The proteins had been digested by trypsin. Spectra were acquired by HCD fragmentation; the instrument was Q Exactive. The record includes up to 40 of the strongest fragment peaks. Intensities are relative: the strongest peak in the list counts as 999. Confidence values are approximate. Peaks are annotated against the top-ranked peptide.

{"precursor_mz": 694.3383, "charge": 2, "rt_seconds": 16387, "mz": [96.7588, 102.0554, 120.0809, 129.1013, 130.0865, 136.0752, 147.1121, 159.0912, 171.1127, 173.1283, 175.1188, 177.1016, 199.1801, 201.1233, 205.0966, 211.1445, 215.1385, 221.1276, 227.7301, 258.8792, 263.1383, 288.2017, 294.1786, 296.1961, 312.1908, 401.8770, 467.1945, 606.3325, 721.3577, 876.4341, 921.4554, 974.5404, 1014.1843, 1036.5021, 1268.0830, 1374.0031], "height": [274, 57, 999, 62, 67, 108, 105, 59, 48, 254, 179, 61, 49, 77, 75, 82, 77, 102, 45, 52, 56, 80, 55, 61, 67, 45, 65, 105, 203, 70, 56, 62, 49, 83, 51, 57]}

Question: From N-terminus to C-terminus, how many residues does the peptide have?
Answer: Length: 12 residues.

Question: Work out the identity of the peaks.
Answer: 175.1188 y1 +R | 288.2017 y2 +L | 606.3325 y5 +NGF | 721.3577 y6 +D | 1036.5021 y9 +DTV | 205.0966 b2 +FG | 467.1945 b4 +FD | 177.1016 a2 | 173.1283 internal-TV-CO | 201.1233 internal-TV | 120.0809 imm(F)

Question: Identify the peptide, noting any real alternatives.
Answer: FGFDTVDNGFLR
Probability correct: 99%

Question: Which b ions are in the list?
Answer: b2 and b4.

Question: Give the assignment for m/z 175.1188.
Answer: The annotation at m/z 175.1188 is y1, which stands for the last residue (R), charge 1+.

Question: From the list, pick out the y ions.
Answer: y1, y2, y5, y6 and y9.